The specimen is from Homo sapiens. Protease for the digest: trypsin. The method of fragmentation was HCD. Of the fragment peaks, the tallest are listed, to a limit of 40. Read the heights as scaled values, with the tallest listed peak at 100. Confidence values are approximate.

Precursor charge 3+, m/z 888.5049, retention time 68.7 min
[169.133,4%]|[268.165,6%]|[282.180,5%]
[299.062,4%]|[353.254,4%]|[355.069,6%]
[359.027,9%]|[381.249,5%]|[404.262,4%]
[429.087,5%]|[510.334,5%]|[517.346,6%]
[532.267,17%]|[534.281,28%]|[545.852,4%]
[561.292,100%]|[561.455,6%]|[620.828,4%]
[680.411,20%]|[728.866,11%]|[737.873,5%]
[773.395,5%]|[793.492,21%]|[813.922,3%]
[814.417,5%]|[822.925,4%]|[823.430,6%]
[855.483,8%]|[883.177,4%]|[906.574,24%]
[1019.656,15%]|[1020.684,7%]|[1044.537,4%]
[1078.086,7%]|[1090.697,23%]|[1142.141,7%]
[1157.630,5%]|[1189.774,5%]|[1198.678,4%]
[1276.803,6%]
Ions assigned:
y3 404.26
y4 517.35
y5 680.41
y6 793.49
y7 906.57
y8 1019.66
y8^2 510.33
y9 1090.70
y9^2 545.85
y10 1189.77
y11 1276.80
y19^2 1078.09
y20^2 1142.14
y21^2 1198.68
y23^3 855.48
b3 268.17
b4 381.25
b10 1044.54
b11 1157.63
b14^2 737.87
b16^2 822.93
b12-18^2 620.83
b14-18^2 728.87
b16-18^2 813.92
b16-17^2 814.42
a2 169.13
a4 353.25
internal PAL 282.18
b16^2 isotope 823.43
Top candidate: VPALKDGDFTLTESVAILLYLTRK
Confidence: 99%
Modifications: none; Molecular formula: C123H203N29O36; Monoisotopic mass: 2662.4946 Da; Mass error: -0.6 ppm; Backbone bonds with an ion: 15 of 23; Taxon: Homo sapiens; Precursor neutral mass: 2662.493 Da; Order not fixed by the main ion series: P2-A3, D6-T10, T12-E13, T22-K24